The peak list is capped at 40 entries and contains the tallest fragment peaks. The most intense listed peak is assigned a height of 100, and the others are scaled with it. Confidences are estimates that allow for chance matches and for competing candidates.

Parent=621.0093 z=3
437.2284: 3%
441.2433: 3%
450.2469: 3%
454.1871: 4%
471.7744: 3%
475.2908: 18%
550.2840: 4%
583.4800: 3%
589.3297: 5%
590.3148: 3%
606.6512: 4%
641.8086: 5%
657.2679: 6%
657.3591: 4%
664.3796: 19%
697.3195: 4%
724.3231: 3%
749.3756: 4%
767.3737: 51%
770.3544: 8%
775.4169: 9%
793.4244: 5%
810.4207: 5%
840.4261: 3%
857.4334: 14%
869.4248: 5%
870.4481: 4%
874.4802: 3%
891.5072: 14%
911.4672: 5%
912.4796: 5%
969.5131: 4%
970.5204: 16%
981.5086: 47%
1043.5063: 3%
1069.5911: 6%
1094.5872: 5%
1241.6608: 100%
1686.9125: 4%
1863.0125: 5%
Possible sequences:
1) AKEQEVTALVQK[hydroxyisobutyryl]FQR - tentative, 40%
Annotated peaks:
437.2284: 3% (unassigned)
441.2433: 3% (unassigned)
450.2469: 3% (y3)
454.1871: 4% (unassigned)
471.7744: 3% (unassigned)
475.2908: 18% (unassigned)
550.2840: 4% (unassigned)
583.4800: 3% (unassigned)
589.3297: 5% (unassigned)
590.3148: 3% (unassigned)
606.6512: 4% (unassigned)
641.8086: 5% (unassigned)
657.2679: 6% (unassigned)
657.3591: 4% (unassigned)
664.3796: 19% (y4)
697.3195: 4% (unassigned)
724.3231: 3% (unassigned)
749.3756: 4% (unassigned)
767.3737: 51% (unassigned)
770.3544: 8% (unassigned)
775.4169: 9% (y5-NH3)
793.4244: 5% (unassigned)
810.4207: 5% (unassigned)
840.4261: 3% (unassigned)
857.4334: 14% (b8)
869.4248: 5% (unassigned)
870.4481: 4% (unassigned)
874.4802: 3% (y6-NH3)
891.5072: 14% (y6)
911.4672: 5% (unassigned)
912.4796: 5% (unassigned)
969.5131: 4% (unassigned)
970.5204: 16% (b9)
981.5086: 47% (unassigned)
1043.5063: 3% (unassigned)
1069.5911: 6% (b10)
1094.5872: 5% (unassigned)
1241.6608: 100% (unassigned)
1686.9125: 4% (b14)
1863.0125: 5% (unassigned)

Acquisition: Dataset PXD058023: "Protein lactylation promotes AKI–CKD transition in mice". organism=Mus musculus. Sample details: material: kidney. Protease: trypsin. The instrument was timsTOF Pro. These are deconvoluted peaks, so an ion of higher charge, the precursor included, can appear at its 1+ m/z.